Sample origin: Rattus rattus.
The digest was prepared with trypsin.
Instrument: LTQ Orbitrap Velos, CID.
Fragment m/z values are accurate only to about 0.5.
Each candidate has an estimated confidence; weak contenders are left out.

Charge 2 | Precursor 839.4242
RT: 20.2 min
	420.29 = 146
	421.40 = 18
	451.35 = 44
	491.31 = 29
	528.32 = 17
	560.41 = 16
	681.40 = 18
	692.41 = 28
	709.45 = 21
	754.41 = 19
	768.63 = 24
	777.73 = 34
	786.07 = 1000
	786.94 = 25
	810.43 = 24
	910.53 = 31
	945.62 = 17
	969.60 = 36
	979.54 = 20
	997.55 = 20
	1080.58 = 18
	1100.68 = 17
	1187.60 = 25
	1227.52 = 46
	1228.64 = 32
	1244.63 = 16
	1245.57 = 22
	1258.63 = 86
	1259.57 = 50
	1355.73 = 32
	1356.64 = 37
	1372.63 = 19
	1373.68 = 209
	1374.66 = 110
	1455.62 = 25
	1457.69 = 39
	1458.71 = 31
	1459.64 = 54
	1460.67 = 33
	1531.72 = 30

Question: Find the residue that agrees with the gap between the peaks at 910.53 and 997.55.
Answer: Spacing 87.02 -> serine (S), residue mass 87.03.

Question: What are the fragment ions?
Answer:
y1 +K[iTRAQ8plex]: 451.35
y3 +TE: 681.40
y7: 1187.60
y8 +A: 1258.63
b1 +[iTRAQ8plex]-D: 420.29
b2 +A: 491.31
b4 +SN: 692.41
b5 +W[Dioxidation]: 910.53
b6 +S: 997.55
b8 +TE: 1227.52
b3-18: 560.41
b6-18: 979.54
b7-18: 1080.58
b1 iso1: 421.40
b8 iso1: 1228.64
y8 iso1: 1259.57

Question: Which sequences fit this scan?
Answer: [iTRAQ8plex]-DASNW[Dioxidation]STEK[iTRAQ8plex]
Probability: 90%

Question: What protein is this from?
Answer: Activator of 90 kDa heat shock protein ATPase homolog 1 (Ahsa1, M0R811, Rattus norvegicus), residues 31 to 39; it is shared, with other genes numbering 1.

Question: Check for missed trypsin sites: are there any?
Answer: None.

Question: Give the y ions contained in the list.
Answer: y1, y3, y7 and y8.

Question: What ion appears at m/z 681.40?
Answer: At m/z 681.40: y3, corresponding to the last 3 residues (TEK), charge 1+.